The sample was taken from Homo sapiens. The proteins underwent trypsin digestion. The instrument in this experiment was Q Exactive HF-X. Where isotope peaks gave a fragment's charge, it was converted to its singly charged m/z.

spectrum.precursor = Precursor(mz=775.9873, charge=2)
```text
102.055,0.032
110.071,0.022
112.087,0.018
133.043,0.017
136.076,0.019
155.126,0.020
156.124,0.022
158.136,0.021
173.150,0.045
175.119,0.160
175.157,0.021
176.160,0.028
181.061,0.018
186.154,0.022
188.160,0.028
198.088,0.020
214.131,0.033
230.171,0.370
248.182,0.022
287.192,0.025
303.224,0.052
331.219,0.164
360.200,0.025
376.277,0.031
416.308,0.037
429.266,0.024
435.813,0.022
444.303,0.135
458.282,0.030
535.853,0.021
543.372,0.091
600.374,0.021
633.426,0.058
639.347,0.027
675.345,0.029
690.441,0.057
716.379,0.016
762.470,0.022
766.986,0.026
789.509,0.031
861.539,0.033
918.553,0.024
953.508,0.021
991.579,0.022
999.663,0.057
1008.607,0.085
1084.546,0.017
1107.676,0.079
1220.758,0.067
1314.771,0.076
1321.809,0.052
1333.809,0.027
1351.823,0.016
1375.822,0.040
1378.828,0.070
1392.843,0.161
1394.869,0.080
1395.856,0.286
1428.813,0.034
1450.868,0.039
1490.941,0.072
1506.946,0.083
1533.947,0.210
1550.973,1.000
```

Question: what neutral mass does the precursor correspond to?
Take the m/z, subtract 1.00728, multiply what remains by 2, and you get 1549.960 Da.

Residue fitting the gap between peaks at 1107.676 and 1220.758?
Delta = 113.082; match: leucine or isoleucine (L/I) (residue mass 113.084).

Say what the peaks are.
[(102.055, "immonium E"), (112.087, "immonium R-17"), (175.119, "y1"), (230.171, "tag ion"), (303.224, "a1"), (331.219, "b1"), (416.308, "a2"), (444.303, "b2"), (543.372, "b3"), (633.426, "y3"), (690.441, "b4"), (762.470, "y4"), (766.986, "precursor-18^2"), (789.509, "b5"), (861.539, "y5"), (918.553, "b6"), (991.579, "y6-17"), (1008.607, "y6"), (1107.676, "y7"), (1220.758, "y8"), (1550.973, "precursor")]

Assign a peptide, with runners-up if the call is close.
  [TMT6plex]-TIVFVETK[TMT6plex]R (almost certain, 99%)